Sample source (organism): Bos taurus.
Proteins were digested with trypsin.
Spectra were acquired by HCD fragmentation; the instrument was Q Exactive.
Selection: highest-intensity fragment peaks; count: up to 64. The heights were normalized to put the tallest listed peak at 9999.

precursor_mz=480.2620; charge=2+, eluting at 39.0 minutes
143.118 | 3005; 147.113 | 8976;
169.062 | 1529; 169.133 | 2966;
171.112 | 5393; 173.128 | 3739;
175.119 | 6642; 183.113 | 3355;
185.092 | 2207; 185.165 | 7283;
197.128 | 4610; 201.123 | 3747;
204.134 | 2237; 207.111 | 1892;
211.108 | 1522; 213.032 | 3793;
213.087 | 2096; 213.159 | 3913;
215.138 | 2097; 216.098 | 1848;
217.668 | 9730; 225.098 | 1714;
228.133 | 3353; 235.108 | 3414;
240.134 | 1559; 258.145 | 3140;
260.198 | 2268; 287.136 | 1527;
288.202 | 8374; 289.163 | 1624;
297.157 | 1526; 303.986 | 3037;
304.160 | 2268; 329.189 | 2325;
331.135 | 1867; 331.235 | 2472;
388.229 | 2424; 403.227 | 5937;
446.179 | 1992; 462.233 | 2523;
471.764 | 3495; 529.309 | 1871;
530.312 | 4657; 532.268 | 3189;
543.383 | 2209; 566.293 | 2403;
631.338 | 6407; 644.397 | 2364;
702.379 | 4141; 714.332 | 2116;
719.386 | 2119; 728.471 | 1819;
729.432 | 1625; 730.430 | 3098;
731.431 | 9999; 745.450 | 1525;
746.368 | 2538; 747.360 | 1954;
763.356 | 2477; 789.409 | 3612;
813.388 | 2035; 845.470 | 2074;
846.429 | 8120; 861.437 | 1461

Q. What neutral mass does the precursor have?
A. The value is 958.509 Da, the product of (m/z − 1.00728) and 2.

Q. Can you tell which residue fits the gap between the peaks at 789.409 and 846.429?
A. The interval measures 57.020 and matches glycine (G), residue mass 57.021.

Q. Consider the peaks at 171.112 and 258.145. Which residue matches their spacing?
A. The spacing of 87.033 matches serine (S), whose residue mass is 87.032.

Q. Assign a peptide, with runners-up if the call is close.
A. LGSAVEDLR 99%

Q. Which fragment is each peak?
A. y1 (175.119), y2 (288.202), y3 (403.227), y4 (532.268), y5 (631.338), y6 (702.379), y7 (789.409), y8 (846.429), b2 (171.112), b3 (258.145), b3-H2O (240.134), a2 (143.118), int GSA (216.098)

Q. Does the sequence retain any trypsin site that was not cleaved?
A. Missed sites: 0.